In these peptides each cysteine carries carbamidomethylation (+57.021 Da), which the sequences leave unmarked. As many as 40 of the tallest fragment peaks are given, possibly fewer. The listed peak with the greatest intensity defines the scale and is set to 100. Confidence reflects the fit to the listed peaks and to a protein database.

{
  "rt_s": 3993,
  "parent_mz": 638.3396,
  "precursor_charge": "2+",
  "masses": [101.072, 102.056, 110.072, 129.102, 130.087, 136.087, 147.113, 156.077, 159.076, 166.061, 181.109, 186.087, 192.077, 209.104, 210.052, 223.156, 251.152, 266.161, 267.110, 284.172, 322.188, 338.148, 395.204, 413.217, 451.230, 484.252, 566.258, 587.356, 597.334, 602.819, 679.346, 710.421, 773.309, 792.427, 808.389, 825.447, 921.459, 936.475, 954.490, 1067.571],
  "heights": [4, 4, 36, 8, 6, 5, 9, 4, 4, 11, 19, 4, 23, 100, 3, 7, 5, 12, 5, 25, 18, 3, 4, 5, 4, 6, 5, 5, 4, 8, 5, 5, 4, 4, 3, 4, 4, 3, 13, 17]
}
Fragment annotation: 102.056 Imm-E | 110.072 Imm-H | 129.102 y1-H2O | 130.087 y1-NH3 | 147.113 y1 | 181.109 a2 | 209.104 b2 | 223.156 int(HI-CO) | 251.152 int(HI) | 266.161 y2-H2O | 267.110 int(EH) | 284.172 y2 | 322.188 b3 | 338.148 int(AEH) | 395.204 y3-H2O | 413.217 y3 | 451.230 b4 | 484.252 y4 | 566.258 b5 | 597.334 y5 | 602.819 y10 2+ | 679.346 b6 | 710.421 y6 | 792.427 b7 | 825.447 y7 | 936.475 y8-H2O | 954.490 y8 | 1067.571 y9
Candidates, best first:
1) AHIEDLLAEHK (confident)
Modified residues: none | Calculated mass: 1274.6619 Da | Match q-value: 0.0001 | Taxon: Caenorhabditis elegans | Order not fixed by the main ion series: none

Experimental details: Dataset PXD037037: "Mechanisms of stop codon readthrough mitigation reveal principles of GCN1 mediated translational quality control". Species listed for the study: Caenorhabditis elegans and Homo sapiens. Proteolysis: trypsin. Measured on Q Exactive HF (HCD).